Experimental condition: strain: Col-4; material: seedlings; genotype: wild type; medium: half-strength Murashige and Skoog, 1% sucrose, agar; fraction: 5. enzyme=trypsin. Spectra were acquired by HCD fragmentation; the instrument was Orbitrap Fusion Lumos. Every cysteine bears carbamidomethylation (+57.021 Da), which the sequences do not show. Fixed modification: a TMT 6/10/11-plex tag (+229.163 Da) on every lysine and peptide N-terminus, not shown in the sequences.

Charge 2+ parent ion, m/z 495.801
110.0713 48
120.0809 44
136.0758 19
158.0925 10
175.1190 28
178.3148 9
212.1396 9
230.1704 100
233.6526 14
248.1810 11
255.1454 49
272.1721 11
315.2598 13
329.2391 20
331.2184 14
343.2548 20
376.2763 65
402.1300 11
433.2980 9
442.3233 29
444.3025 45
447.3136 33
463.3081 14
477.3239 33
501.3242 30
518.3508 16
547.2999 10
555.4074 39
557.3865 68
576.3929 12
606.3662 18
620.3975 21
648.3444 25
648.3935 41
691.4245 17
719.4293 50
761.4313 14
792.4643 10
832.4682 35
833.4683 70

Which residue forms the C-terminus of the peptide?
Arginine (R)

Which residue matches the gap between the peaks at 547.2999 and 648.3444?
The interval measures 101.0445 and matches threonine (T), residue mass 101.0477.

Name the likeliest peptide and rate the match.
LTGFAPR, probability 0.99

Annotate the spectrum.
{"120.0809": "imm(F)", "158.0925": "y1-NH3", "175.1190": "y1", "230.1704": "whole tag", "255.1454": "y2-NH3", "272.1721": "y2", "315.2598": "a1", "343.2548": "b1", "444.3025": "b2", "501.3242": "b3", "547.2999": "y5", "620.3975": "a4", "648.3444": "y6", "648.3935": "b4", "719.4293": "b5"}
Probable co-eluting peptide: VLIHTDVTK, 3+, precursor 495.31. Ions: y1 376.2763, b2 442.3233, y2 477.3239, b3 555.4074, y3 576.3929, y4 691.4245, y5 792.4643